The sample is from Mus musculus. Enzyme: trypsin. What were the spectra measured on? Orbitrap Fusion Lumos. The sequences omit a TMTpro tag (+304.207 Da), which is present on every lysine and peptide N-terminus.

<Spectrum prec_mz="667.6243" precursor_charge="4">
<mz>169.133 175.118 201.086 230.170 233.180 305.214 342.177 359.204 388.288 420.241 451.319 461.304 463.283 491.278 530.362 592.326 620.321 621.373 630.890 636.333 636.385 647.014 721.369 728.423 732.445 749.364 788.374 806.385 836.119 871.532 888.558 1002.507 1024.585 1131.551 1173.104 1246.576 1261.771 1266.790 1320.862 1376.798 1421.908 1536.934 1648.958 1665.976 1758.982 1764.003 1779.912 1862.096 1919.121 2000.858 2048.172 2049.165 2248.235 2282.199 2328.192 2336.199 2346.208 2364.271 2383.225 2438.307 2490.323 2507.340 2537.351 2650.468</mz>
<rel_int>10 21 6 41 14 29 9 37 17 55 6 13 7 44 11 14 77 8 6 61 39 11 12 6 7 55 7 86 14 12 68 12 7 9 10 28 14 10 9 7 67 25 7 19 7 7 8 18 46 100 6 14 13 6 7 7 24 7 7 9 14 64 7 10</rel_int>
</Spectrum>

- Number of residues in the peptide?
  It has 16 residues.

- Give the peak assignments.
  175.12 y1 | 201.09 AE internal | 305.21 cleaved tag | 342.18 y3-NH3 | 359.20 y3 | 420.24 b1 | 463.28 a2 | 491.28 b2 | 530.36 KP internal | 592.33 a3 | 620.32 b3 | 621.37 y11 3+ | 721.37 a4 | 749.36 b4 | 788.37 b5-H2O | 806.39 b5 | 871.53 y5-NH3 | 888.56 y5 | 1002.51 b7 | 1024.59 y13 2+ | 1131.55 b8 | 1246.58 b9 | 1320.86 y6 | 1421.91 y7 | 1536.93 y8 | 1648.96 y9-NH3 | 1665.98 y9 | 1779.91 b11 | 1862.10 y11 | 1919.12 y12 | 2048.17 y13 | 2049.17 y13 iso1 | 2248.24 y15

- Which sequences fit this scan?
  DAEEGPVEDTKPKPSR
Reliability: confident

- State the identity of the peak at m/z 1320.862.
  Peak m/z 1320.862 -> y6: the last 6 residues (KPKPSR), charge 1+.

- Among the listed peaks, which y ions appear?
  y1, y3, y5, y6, y7, y8, y9, y11, y12, y13 and y15.

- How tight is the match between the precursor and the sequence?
  The error is -0.6 ppm, given a calculated m/z of 667.6247.